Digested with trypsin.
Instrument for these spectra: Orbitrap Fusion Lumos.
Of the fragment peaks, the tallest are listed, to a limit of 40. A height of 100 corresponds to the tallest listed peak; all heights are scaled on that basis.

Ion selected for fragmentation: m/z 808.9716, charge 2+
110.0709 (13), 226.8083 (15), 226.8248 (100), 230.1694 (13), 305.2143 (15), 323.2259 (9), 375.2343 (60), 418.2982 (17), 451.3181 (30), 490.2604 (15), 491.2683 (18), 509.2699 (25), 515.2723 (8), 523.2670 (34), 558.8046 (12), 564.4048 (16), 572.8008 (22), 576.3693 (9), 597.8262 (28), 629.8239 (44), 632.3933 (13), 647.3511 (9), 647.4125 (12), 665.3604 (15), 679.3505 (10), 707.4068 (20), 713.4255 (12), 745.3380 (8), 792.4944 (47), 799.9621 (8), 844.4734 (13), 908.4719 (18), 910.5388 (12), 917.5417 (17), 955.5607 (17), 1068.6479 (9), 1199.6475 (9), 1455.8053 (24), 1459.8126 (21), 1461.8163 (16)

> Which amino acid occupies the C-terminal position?
Arginine [R].

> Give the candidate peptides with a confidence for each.
[+304.2071]-LTGMPIPLN[+0.9840]SLR
Estimated confidence: 99%
Could also be: none

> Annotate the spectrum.
375.2343,y3
707.4068,b4
917.5417,b6
418.2982,b1
490.2604,y4
305.2143,tag ion
910.5388,y8
576.3693,b3
1199.6475,y11
799.9621,p-H2O++

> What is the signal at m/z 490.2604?
The identity of the m/z 490.2604 peak is y4: the last 4 residues (NSLR), charge 1+.

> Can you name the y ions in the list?
y3, y4, y8 and y11.

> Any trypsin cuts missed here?
No, none.